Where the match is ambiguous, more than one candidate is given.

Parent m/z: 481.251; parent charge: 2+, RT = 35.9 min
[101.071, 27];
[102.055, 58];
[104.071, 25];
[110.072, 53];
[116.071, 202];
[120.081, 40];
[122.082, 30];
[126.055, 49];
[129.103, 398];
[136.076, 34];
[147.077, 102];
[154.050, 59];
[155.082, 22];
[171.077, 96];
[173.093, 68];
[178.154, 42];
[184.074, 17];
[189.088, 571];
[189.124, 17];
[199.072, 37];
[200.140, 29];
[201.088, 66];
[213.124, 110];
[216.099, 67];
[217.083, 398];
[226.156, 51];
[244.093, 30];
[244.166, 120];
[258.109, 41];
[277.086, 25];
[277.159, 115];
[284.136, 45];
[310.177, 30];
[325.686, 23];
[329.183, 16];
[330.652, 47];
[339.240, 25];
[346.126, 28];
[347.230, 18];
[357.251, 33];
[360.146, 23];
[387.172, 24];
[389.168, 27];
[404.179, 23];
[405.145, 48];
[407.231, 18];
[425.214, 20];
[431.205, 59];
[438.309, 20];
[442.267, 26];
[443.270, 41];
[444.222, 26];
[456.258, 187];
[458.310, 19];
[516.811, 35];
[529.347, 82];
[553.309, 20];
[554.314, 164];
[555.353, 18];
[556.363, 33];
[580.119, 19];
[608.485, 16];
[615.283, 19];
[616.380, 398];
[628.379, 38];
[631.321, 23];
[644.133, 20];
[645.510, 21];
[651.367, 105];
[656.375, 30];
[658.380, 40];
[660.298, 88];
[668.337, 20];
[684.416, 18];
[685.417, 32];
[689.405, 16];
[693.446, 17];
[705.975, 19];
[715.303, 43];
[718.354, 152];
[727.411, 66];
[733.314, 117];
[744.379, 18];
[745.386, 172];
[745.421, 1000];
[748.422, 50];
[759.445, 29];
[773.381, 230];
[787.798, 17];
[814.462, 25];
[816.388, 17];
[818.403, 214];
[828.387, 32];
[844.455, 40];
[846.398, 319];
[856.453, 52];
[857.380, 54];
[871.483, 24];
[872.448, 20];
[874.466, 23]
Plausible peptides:
* SEESARLVA (prob. 0.99)
PTMs: none
Formula: C39H68N12O16
Calculated mass: 960.4876 Da
Share of listed intensity explained: 43%
Bond coverage: 8 of 8
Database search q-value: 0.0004
Protein: HEAT repeat-containing protein 5B (HEATR5B, Q9P2D3)
Position in protein: 1748-1756
Species: Homo sapiens
Fragment assignments: y2 +VA = 189.12 | y4 +RL = 458.31 | y5 +A = 529.35 | y6 +S = 616.38 | y7 +E = 745.42 | y8 +E = 874.47 | b2 +SE = 217.08 | b3 +E = 346.13 | b6 +SAR = 660.30 | b6++ = 330.65 | b7 +L = 773.38 | b8 +V = 872.45 | y7-H2O = 727.41 | y8-H2O = 856.45 | b2-H2O = 199.07 | a2 = 189.09 | a7 = 745.39 | a8 = 844.46 | internal ESAR = 444.22 | imm. E = 102.06

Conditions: Species: Homo sapiens. Sample conditions: strain: HCT116; material: colon cancer cells. Enzyme field: none; sample not digested. Acquisition instrument: Orbitrap Fusion Lumos.